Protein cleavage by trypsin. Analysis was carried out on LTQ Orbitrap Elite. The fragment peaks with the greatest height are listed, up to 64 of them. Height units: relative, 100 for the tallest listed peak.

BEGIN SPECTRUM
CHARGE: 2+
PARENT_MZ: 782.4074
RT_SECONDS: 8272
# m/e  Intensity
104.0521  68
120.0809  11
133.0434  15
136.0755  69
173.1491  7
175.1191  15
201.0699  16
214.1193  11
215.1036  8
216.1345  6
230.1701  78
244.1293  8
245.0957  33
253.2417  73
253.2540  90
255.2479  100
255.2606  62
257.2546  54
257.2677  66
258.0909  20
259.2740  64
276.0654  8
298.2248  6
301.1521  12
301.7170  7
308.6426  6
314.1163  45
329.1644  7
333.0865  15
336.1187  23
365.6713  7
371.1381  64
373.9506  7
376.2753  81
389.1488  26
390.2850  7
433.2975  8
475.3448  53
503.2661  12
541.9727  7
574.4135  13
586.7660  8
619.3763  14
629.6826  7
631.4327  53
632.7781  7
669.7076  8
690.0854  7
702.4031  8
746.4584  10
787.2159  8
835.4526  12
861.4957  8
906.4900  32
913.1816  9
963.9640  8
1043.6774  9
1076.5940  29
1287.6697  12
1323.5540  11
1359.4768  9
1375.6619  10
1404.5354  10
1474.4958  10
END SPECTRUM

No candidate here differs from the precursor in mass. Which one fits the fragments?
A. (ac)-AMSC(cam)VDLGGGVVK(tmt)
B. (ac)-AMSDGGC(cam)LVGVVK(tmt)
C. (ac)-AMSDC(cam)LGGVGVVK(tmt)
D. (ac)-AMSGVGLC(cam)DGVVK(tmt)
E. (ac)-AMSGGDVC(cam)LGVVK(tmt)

Answer: D
Ion types: b and y; matched: 5 for A, 5 for B, 5 for C, 9 for D and 6 for E.

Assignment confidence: 99%
Ion assignments: 104.0521 is Imm-M, 133.0434 is Imm-C(cam), 214.1193 is int(GVG), 230.1701 is cleaved tag, 244.1293 is int(SGV), 245.0957 is b2, 301.1521 is int(SGVG), 314.1163 is b3-H2O, 333.0865 is int(C(cam)DG), 371.1381 is b4-H2O, 376.2753 is y1, 389.1488 is b4, 475.3448 is y2, 574.4135 is y3, 631.4327 is y4, 746.4584 is y5, 906.4900 is y6, 1076.5940 is y8